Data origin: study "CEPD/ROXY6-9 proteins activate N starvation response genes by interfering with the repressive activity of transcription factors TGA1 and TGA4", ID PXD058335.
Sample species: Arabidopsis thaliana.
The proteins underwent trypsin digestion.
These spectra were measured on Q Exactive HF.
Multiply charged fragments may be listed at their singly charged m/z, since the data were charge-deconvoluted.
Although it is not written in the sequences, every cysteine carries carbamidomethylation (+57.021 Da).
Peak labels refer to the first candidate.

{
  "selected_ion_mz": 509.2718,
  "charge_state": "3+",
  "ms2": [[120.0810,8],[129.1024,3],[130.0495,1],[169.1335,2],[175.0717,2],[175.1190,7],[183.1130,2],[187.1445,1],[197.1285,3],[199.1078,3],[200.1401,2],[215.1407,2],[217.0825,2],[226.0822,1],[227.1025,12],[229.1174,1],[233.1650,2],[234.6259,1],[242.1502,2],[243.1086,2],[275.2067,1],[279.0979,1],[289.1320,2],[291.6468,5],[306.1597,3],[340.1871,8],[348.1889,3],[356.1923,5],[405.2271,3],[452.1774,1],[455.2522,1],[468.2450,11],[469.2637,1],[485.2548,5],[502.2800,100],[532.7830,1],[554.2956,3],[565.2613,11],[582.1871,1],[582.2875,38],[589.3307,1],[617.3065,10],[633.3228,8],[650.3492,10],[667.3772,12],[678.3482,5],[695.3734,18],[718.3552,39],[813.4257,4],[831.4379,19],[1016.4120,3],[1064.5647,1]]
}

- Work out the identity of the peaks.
  - y1 +R, 175.1190
- y2 +M, 306.1597
- y3 +V, 405.2271
- y4 +P, 502.2800
- y5 +D, 617.3065
- y6 +T, 718.3552
- y7 +L, 831.4379
- b2 +PE, 227.1025
- b3 +I, 340.1871
- b4 +Q, 468.2450
- b5 +N, 582.2875
- b6 +I, 695.3734
- y2-NH3, 289.1320
- y4-NH3, 485.2548
- y7-H2O, 813.4257
- b5-NH3, 565.2613
- b6-NH3, 678.3482
- a2, 199.1078
- a5, 554.2956
- a6, 667.3772
- int PV-CO, 169.1335
- int LT-CO, 187.1445
- int PV, 197.1285
- int LT, 215.1407
- int TD, 217.0825
- int IQ, 242.1502
- int QN, 243.1086
- int IQN, 356.1923

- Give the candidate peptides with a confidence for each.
  1) PEIQNILTDPVMR (confidence 0.99)

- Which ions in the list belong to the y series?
  y1, y2, y3, y4, y5, y6 and y7.